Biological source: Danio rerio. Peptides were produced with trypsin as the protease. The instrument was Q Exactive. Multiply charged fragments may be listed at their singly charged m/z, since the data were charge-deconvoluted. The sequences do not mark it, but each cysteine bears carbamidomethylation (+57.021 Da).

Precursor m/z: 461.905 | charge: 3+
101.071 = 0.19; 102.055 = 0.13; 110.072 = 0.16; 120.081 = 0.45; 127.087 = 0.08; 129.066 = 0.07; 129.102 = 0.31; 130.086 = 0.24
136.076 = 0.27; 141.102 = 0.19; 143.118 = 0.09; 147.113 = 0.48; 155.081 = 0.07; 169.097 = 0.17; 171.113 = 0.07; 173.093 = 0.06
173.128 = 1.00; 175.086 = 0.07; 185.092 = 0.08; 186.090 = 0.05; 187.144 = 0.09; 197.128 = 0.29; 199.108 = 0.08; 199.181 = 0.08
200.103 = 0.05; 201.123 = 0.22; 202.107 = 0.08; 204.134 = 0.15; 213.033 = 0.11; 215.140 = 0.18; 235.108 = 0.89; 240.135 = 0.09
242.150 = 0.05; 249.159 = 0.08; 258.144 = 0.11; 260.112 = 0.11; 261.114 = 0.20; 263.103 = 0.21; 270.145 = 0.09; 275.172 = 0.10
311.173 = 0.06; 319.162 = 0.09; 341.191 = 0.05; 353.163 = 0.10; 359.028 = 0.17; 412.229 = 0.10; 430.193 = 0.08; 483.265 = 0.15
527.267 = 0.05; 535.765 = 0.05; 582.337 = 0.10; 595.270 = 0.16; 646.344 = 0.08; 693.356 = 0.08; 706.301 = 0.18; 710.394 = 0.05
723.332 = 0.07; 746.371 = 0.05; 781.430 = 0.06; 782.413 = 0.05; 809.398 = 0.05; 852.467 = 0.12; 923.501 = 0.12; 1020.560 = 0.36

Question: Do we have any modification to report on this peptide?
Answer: No modifications to list.

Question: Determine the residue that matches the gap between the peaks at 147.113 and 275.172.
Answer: The gap is 128.059, which matches glutamine (Q), residue mass 128.059.

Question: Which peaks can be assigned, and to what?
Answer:
* 147.11 = y1
* 275.17 = y2
* 412.23 = y3
* 483.27 = y4
* 582.34 = y5
* 710.39 = y6
* 781.43 = y7
* 852.47 = y8
* 923.50 = y9
* 1020.56 = y10
* 263.10 = b2
* 129.10 = y1-H2O
* 130.09 = y1-NH3
* 258.14 = y2-NH3
* 235.11 = a2
* 240.14 = internal PAA
* 270.15 = internal TPA
* 311.17 = internal PAAA
* 101.07 = immonium Q
* 110.07 = immonium H
* 120.08 = immonium F

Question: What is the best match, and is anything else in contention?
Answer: DFTPAAAQVAHQK, high, 99%

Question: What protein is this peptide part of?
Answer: Death-associated protein 1 homolog (dap, Q9I9N1), residues 70 to 82.

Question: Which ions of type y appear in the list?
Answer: y1, y2, y3, y4, y5, y6, y7, y8, y9 and y10.